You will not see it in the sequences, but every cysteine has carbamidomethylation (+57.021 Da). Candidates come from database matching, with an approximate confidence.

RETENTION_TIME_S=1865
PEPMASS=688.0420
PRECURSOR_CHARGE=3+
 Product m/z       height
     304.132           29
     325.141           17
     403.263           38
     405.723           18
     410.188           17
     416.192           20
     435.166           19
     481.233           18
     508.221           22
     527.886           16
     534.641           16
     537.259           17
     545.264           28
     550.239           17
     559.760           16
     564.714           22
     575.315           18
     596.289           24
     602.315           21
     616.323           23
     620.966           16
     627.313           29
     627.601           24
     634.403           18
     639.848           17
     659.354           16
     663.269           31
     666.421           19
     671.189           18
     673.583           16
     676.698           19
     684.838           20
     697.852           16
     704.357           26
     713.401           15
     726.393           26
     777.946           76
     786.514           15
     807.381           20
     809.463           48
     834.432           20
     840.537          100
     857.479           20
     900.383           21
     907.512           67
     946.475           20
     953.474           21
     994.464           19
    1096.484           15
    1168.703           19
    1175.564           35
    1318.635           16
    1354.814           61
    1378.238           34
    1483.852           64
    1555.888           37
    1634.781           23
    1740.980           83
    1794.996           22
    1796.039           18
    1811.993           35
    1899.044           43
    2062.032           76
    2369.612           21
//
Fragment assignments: [(304.132, "b3-H2O"), (403.263, "y3"), (416.192, "internal SAWA"), (508.221, "b4"), (777.946, "y14++"), (840.537, "y7"), (1168.703, "y10"), (1354.814, "y12"), (1483.852, "y13"), (1740.980, "y15"), (1794.996, "y16-NH3"), (1811.993, "y16"), (1899.044, "y17")]
Peptide matches:
1. YSAWAESVTNLPQVIKQK (highly likely, 90%)
Monoisotopic mass: 2061.0895 Da
Precursor mass error: +7.1 ppm
Bond coverage: 9 of 17
Protein: Complement component C7 (C7, P10643)
Residues: 403-420
Residues the ladder does not order: S7-V8, T9-L11, P12-I15, K16-K18

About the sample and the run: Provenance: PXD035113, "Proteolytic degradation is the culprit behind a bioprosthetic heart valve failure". The sample was taken from Homo sapiens. Protease for the digest: trypsin. The data come from maXis.